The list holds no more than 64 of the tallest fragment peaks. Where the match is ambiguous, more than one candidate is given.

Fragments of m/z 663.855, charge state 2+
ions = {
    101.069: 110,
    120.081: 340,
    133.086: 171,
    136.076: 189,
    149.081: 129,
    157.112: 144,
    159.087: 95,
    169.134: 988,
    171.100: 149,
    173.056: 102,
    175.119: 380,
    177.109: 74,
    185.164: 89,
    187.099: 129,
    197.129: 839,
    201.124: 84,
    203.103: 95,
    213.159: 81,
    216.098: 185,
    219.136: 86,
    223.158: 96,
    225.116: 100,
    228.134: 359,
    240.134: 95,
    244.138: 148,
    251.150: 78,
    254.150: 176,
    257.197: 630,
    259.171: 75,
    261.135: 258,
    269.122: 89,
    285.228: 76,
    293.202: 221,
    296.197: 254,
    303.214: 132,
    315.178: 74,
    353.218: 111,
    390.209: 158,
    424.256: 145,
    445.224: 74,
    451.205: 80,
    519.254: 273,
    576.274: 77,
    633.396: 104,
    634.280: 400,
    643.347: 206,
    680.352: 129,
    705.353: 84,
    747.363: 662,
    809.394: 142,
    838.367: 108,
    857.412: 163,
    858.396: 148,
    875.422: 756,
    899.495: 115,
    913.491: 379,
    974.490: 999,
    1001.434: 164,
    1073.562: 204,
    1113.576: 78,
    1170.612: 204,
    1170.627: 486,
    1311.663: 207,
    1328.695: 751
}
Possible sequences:
1. GVPVVQLDESAGR | high, 99%
Modifications: none; Cleavages seen: 9 of 12; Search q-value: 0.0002; From protein: Uncharacterized protein (LOC112283582, A0A7I4FAT0); Precursor neutral mass: 1325.695 Da
Peak labels:
175.119 → y1 +R
390.209 → y4 +SAG
519.254 → y5 +E
634.280 → y6 +D
747.363 → y7 +L
875.422 → y8 +Q
974.490 → y9 +V
1073.562 → y10 +V
1170.612 → y11 +P
254.150 → b3 +GVP
353.218 → b4 +V
857.412 → y8-H2O
858.396 → y8-NH3
216.098 → int. SAG
296.197 → int. VPV
424.256 → int. PVVQ

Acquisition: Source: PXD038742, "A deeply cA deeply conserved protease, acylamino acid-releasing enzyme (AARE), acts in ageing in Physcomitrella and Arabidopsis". The study examines the role of acylamino acid-releasing enzymes (AARE), proteases acting on oxidized proteins, in plant ageing in the moss Physcomitrella and in Arabidopsis. Proteomics here covers immunoprecipitations of Citrine-tagged PpAARE isoforms from Physcomitrella protonema to identify the tagged protein and its interaction partners, including other AARE isoforms. The sample: organism: Physcomitrella patens. Peptides were produced with trypsin as the protease. The instrument in this experiment was Q Exactive.